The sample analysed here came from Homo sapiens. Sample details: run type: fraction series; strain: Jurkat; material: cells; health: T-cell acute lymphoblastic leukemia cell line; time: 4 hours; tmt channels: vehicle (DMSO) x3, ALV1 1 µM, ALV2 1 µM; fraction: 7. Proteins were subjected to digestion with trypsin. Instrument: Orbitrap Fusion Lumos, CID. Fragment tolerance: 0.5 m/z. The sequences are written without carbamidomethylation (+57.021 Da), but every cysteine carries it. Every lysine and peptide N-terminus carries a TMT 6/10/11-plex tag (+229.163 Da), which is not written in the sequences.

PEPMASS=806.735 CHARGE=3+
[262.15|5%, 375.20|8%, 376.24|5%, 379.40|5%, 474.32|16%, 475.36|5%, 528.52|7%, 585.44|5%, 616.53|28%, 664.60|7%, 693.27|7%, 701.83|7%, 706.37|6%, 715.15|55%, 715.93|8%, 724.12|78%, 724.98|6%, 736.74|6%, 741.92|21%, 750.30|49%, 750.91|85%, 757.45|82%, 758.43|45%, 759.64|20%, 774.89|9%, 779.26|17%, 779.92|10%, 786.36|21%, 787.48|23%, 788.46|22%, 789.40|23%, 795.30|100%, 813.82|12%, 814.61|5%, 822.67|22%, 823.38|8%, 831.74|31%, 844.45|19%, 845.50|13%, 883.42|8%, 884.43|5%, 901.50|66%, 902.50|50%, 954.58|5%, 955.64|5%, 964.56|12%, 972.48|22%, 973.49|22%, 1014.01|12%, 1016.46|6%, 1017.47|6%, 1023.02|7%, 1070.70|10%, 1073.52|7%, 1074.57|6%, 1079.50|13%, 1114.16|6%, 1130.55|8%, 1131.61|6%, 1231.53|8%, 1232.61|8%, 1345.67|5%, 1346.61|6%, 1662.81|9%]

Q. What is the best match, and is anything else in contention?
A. VACQVNDNTNTAGSPGEVLSR
ID confidence: 99%

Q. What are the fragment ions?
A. {"262.15": "y(2)", "375.20": "y(3)", "474.32": "y(4)", "757.45": "y(7)", "379.40": "y(7)++", "844.45": "y(8)", "972.48": "y(10)", "1073.52": "y(11)", "701.83": "y(14)++", "787.48": "b(5)", "1016.46": "b(7)", "1130.55": "b(8)", "1231.53": "b(9)", "616.53": "b(9)++", "1345.67": "b(10)", "724.12": "b(11)++", "831.74": "b(14)++", "1079.50": "b(19)++", "954.58": "y(10)-H2O", "715.15": "b(11)-H2O++", "822.67": "b(14)-H2O++", "750.30": "b(12)-H2O++ or y(15)-H2O++", "901.50": "y(9) or b(6)", "475.36": "y(4) 13C", "758.43": "y(7) 13C", "845.50": "y(8) 13C", "1074.57": "y(11) 13C", "1131.61": "b(8) 13C", "1232.61": "b(9) 13C"}

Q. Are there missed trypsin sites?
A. No missed cleavages.

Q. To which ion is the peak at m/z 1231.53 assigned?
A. m/z 1231.53 = b(9); the first 9 residues (VACQVNDNT), charge 1+.